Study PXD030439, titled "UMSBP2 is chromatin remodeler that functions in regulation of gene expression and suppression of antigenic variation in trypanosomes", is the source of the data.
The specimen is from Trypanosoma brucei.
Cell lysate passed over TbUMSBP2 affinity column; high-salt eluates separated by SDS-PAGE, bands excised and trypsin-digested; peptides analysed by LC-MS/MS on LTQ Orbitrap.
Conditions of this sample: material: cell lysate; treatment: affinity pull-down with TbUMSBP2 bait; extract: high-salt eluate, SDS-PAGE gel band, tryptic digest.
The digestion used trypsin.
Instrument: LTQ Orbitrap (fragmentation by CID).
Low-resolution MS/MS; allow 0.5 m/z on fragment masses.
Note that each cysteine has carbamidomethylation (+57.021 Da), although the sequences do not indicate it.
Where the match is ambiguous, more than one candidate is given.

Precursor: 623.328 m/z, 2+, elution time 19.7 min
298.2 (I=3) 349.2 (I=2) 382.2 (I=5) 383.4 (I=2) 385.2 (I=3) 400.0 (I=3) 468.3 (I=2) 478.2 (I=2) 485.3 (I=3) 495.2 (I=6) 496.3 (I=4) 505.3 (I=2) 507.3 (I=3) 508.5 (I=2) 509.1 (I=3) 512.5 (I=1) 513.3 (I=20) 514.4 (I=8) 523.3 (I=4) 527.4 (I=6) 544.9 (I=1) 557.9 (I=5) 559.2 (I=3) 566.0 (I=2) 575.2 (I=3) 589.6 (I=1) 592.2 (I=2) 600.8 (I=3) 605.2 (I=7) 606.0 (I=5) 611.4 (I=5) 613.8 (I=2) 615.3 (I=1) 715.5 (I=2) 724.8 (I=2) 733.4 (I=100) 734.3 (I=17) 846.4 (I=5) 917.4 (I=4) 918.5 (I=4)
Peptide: LSQALPEGTSSR, 99%
Calculated mass: 1244.6361 Da
Intensity explained: 66%
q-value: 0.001
Protein: cysteine--tRNA ligase (Tb06.3A7.350, Q585F2)
Position in protein: 159-170
Neutral mass: 1244.641 Da
Ions assigned: 349.2 is y3, 382.2 is b4-H2O, 485.3 is a5, 507.3 is y5, 513.3 is b5, 514.4 is b5 M+1, 523.3 is y10²⁺, 733.4 is y7, 734.3 is y7 M+1, 846.4 is y8, 917.4 is y9